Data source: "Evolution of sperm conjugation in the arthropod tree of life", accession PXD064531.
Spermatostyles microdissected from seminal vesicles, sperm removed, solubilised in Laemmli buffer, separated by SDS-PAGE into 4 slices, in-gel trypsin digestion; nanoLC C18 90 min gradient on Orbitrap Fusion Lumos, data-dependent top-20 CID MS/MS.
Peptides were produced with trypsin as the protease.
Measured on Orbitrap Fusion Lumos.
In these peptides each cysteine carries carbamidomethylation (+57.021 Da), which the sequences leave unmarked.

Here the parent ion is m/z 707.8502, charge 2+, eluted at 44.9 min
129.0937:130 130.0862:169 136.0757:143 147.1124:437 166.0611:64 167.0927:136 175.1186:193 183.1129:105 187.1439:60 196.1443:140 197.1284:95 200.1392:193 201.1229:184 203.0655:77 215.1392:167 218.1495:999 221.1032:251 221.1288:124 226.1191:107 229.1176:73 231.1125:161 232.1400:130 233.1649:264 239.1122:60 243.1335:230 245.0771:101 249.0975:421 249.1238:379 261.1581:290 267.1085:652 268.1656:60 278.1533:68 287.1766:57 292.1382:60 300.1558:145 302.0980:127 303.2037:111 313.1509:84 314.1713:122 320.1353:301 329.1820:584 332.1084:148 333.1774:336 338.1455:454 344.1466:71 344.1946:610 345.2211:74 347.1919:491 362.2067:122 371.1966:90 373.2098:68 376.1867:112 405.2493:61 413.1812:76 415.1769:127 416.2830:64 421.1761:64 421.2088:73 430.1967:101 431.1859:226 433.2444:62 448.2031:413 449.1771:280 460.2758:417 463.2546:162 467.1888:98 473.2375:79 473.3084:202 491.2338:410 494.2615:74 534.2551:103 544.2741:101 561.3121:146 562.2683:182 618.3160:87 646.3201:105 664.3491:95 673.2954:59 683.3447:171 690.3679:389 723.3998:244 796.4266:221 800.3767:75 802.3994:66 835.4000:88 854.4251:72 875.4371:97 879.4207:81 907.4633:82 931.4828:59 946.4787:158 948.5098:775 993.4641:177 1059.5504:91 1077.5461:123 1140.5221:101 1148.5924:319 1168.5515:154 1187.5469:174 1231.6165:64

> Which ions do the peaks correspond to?
130.0862: y1-NH3
136.0757: Imm-Y
147.1124: y1
239.1122: a2
249.0975: b2-H2O
267.1085: b2
303.2037: y3
313.1509: int. PQS
320.1353: b3-H2O
338.1455: b3
362.2067: y7(2+)
416.2830: y4
421.2088: int. SYGL
449.1771: b4-H2O
467.1888: b4
473.3084: y5
646.3201: int. PQSYGL
723.3998: y7
931.4828: y9-NH3
948.5098: y9
1059.5504: y10-H2O
1077.5461: y10
1148.5924: y11

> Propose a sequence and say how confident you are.
EHAEPQSYGLGVK
Est. probability: 0.99
Also possible: none found